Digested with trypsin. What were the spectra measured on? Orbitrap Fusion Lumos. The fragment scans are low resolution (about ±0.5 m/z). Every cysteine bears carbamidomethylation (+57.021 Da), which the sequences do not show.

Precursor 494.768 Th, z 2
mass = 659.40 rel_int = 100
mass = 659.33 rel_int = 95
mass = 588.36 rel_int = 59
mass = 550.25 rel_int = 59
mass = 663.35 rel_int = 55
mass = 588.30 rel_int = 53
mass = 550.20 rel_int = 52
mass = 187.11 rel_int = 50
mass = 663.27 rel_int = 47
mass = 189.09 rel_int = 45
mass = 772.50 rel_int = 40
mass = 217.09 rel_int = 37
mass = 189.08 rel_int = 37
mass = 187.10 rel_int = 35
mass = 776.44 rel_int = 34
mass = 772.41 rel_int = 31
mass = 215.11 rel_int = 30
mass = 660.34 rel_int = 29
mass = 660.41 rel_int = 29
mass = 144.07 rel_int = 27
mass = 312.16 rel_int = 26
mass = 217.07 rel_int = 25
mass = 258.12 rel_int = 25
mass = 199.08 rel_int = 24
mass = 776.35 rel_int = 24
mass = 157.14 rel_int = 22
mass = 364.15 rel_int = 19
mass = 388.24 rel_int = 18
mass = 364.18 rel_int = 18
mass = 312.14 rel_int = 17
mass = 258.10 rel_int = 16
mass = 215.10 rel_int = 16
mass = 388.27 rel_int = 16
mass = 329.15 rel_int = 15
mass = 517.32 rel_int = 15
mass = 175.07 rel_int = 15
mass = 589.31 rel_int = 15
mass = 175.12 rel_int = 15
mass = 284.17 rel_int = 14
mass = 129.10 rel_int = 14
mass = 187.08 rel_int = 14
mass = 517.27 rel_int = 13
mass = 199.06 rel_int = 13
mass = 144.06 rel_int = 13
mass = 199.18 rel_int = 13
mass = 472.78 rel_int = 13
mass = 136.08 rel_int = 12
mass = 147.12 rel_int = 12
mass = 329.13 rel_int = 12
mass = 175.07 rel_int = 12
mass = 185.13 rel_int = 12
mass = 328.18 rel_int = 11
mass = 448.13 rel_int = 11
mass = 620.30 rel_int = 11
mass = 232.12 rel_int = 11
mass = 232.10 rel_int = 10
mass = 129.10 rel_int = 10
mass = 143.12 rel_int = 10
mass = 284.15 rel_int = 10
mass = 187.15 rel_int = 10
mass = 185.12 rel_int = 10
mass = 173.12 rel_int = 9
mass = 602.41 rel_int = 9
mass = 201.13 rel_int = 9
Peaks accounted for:
147.12: y1 +K
388.24: y3 +QL
517.32: y4 +E
588.36: y5 +A
659.40: y6 +A
772.50: y7 +L
217.09: b2 +DT
129.10: y1-18
199.08: b2-18
312.16: b3-18
189.09: a2
589.31: y5 isotope
660.34: y6 isotope
Putative peptide: DTLAAEQLK
Estimated confidence: 0.99
Modifications: none
Chemical formula: C42H73N11O16
Theoretical neutral mass: 987.5237 Da
Bond coverage: 6 of 8
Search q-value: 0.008
Neutral mass: 987.521 Da